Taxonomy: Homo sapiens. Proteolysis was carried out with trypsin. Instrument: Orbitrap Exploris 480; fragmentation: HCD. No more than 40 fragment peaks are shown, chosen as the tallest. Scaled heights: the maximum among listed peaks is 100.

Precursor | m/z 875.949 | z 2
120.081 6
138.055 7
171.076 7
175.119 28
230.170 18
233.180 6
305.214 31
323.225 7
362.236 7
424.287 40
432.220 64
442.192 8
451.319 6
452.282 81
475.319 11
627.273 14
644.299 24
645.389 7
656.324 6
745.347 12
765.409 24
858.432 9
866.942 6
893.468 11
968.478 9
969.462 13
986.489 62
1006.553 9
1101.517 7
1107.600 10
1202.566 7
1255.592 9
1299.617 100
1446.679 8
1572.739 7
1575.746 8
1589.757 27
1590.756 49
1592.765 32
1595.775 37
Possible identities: {"(+304.21)-FPTDQLTPDQER": "99%"}
Calculated mass: 1749.8858 Da | Intensity explained: 70% | Bond coverage: 9 of 11 | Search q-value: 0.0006 | From protein: Myeloperoxidase (MPO, P05164)
Labelled peaks: 120.081 (immonium F); 175.119 (y1+); 305.214 (whole tag); 424.287 (a1+); 432.220 (y3+); 442.192 (internal PTDQ); 452.282 (b1+); 627.273 (y5-NH3+); 644.299 (y5+); 656.324 (internal PTDQLT); 745.347 (y6+); 765.409 (b4+); 858.432 (y7+); 866.942 (precursor-H2O++); 893.468 (b5+); 968.478 (y8-H2O+); 969.462 (y8-NH3+); 986.489 (y8+); 1006.553 (b6+); 1101.517 (y9+); 1107.600 (b7+); 1202.566 (y10+); 1299.617 (y11+)